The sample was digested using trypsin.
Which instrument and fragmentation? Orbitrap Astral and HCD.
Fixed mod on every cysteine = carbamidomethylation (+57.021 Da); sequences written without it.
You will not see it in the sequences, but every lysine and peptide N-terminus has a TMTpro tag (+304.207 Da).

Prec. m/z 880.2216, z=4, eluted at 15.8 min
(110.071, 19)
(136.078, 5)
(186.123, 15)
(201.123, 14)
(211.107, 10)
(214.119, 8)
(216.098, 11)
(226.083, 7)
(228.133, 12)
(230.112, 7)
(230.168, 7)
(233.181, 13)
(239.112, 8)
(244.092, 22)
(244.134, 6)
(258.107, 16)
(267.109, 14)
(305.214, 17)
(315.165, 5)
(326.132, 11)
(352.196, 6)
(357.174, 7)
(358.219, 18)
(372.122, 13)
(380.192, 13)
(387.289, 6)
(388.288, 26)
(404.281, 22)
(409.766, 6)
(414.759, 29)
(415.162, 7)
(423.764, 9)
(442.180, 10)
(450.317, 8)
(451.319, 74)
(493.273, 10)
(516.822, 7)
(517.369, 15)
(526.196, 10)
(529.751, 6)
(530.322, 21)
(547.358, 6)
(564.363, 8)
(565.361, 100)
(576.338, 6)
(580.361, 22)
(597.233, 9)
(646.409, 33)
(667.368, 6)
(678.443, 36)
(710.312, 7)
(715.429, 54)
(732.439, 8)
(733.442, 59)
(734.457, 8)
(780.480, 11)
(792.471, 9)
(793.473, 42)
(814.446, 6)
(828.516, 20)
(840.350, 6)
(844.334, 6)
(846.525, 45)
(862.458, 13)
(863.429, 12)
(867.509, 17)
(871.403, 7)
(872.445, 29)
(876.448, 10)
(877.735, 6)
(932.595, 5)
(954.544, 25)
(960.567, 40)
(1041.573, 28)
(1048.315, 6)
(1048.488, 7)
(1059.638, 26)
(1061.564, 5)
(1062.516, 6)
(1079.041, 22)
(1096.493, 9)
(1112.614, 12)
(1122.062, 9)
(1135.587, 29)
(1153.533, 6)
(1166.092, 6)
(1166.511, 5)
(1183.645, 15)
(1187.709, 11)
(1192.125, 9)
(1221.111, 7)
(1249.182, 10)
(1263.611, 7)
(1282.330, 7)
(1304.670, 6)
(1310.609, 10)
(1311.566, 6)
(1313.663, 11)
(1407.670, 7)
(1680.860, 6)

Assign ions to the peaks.
imm H (110.07) | internal-NV-28 (186.12) | internal-SI (201.12) | internal-NV (214.12) | internal-NT (216.10) | internal-EN-18 (226.08) | internal-IN (228.13) | internal-HE-28 (239.11) | internal-EN (244.09) | internal-HE (267.11) | intact tag (305.21) | internal-SIN (315.17) | internal-TLH (352.20) | internal-LNE (357.17) | internal-LHE (380.19) | b1 (404.28) | y1 (451.32) | internal-LHEI (493.27) | b2 (517.37) | y2 (565.36) | b3 (646.41) | y3 (678.44) | b4-18 (715.43) | b4 (733.44) | y4 (793.47) | y11(2+) (814.45) | b5-18 (828.52) | b5 (846.53) | b6 (960.57) | b7 (1059.64) | b16(2+) (1079.04) | b17(2+) (1135.59) | y17(2+) (1166.09) | b18(2+) (1192.13) | y18-18(2+) (1221.11) | b20-18(2+) (1304.67) | b20(2+) (1313.66)

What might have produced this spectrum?
VLESINVQMDENTLHEILNEVDLNK
Posterior probability: 99%

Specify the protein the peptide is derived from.
Glycerol-3-phosphate dehydrogenase, mitochondrial (GPD2, P43304), residues 651 to 675.